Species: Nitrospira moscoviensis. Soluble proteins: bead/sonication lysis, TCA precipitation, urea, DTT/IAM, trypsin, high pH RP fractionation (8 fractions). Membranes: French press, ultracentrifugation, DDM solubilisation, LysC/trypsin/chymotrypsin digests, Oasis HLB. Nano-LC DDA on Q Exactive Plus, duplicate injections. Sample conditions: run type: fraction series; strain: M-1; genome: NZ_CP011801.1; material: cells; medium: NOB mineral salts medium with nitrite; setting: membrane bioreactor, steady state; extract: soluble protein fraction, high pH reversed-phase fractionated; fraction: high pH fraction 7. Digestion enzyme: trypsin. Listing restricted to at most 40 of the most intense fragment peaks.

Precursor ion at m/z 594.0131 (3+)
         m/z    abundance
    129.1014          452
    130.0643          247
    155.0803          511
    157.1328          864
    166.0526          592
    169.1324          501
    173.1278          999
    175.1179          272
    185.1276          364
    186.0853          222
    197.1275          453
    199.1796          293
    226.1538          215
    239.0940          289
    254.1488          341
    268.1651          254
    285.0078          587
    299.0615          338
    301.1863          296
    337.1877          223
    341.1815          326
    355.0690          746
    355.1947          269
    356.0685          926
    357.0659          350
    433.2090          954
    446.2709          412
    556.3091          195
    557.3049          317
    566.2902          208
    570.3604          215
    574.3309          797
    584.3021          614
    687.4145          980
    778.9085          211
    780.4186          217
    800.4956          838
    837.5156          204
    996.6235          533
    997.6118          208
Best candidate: TVPGVTSAAPVILQTAVR
ID confidence: 90%
PTMs: none
Calculated monoisotopic mass: 1779.0254 Da
Intensity explained: 36%
Source protein: Putative ABC transporter, permease component (NITMOv2_0969, A0A0K2G8X3)
Protein's organism: Nitrospira moscoviensis
Precursor neutral mass: 1779.017 Da
Residues whose order the peaks leave open: T1-G4, V5-A9, P10-V11, T15-V17
Fragment annotation: [(173.1278, "a2"), (175.1179, "y1"), (254.1488, "VPG internal"), (268.1651, "APV internal"), (337.1877, "b4-H2O"), (355.1947, "b4"), (446.2709, "y4"), (556.3091, "y5-H2O"), (557.3049, "y5-NH3"), (574.3309, "y5"), (687.4145, "y6"), (800.4956, "y7"), (996.6235, "y9")]